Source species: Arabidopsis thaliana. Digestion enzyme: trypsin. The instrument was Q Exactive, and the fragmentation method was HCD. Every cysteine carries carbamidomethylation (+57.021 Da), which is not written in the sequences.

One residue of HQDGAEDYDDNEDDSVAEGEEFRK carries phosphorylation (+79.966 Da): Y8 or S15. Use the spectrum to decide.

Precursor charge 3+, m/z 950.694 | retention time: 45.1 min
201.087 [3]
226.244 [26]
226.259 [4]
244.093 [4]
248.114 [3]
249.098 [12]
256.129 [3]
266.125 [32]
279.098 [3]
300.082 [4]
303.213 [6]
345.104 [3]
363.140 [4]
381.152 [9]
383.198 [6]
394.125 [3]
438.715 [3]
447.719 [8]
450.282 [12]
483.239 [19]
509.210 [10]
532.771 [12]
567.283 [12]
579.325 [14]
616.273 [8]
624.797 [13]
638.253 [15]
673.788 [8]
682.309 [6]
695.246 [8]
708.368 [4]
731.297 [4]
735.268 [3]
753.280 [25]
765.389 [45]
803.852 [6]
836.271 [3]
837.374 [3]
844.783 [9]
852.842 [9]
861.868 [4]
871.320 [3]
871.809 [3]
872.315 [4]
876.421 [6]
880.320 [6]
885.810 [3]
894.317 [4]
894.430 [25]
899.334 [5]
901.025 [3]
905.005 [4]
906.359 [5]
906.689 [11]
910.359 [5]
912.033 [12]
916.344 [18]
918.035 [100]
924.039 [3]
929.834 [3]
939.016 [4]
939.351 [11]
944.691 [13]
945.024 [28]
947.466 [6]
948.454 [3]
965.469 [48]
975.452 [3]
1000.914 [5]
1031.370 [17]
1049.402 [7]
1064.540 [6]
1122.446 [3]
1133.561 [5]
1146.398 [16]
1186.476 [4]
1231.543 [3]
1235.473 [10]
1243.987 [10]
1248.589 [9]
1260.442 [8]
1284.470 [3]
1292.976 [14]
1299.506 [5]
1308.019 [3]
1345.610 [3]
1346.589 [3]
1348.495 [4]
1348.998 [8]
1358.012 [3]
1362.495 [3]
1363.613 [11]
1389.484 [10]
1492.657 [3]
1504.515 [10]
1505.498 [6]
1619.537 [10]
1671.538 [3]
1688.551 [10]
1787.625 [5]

What is seen for b8 at 916.344, b9 at 1031.370 and b10 at 1146.398 fits S15 and does not fit Y8. The peptide is HQDGAEDYDDNEDDS[Phospho]VAEGEEFRK, with the modification on S15.

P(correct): 0.99
Peak labels: 918.035 (prec-H3PO4³⁺), 965.469 (y8), 765.389 (y6), 266.125 (b2), 945.024 (prec-NH3³⁺), 894.430 (y7), 753.280 (b7), 483.239 (y8²⁺), 916.344 (b8), 1031.370 (b9), 1146.398 (b10), 638.253 (b6), 579.325 (y4), 1292.976 (y22²⁺), 944.691 (prec-H2O³⁺), 624.797 (y11-H3PO4²⁺), 567.283 (y10-H3PO4²⁺), 450.282 (y3), 249.098 (b2-NH3), 532.771 (y9²⁺), 1363.613 (y12-H3PO4), 1619.537 (b14), 509.210 (b5), 1243.987 (y22-H3PO4²⁺), 1688.551 (b15-H3PO4), 1504.515 (b13), 1389.484 (b12), 1235.473 (y21²⁺), 852.842 (y14²⁺), 381.152 (b3), 1248.589 (y11-H3PO4), 844.783 (b15-H3PO4²⁺), 1260.442 (b11), 616.273 (y10²⁺), 1348.998 (y23-NH3²⁺ iso1), 673.788 (y11²⁺), 447.719 (y7²⁺), 695.246 (b12²⁺), 1049.402 (y17²⁺), 876.421 (y7-H2O), 682.309 (y12-H3PO4²⁺), 1064.540 (y9), 303.213 (y2), 947.466 (y8-H2O), 383.198 (y6²⁺), 803.852 (y14-H3PO4²⁺), 1133.561 (y10-H3PO4), 1787.625 (b16-H3PO4), 910.359 (y15²⁺), 1186.476 (y21-H3PO4²⁺), 708.368 (y5), 894.317 (b16-H3PO4²⁺), 1348.495 (y23-NH3²⁺), 731.297 (y12²⁺), 905.005 (y23³⁺), 363.140 (b3-H2O), 244.093 (int. QD), 1308.019 (y23-H3PO4²⁺), 1231.543 (y10), 1284.470 (y22-NH3²⁺), 248.114 (b2-H2O), 279.098 (int. DY), 201.087 (int. AE), 735.268 (b7-H2O), 1492.657 (y13-H3PO4), 345.104 (int. DDN), 929.834 (b17-H3PO4²⁺), 1122.446 (y19-H3PO4²⁺), 438.715 (y7-H2O²⁺), 394.125 (int. DYD)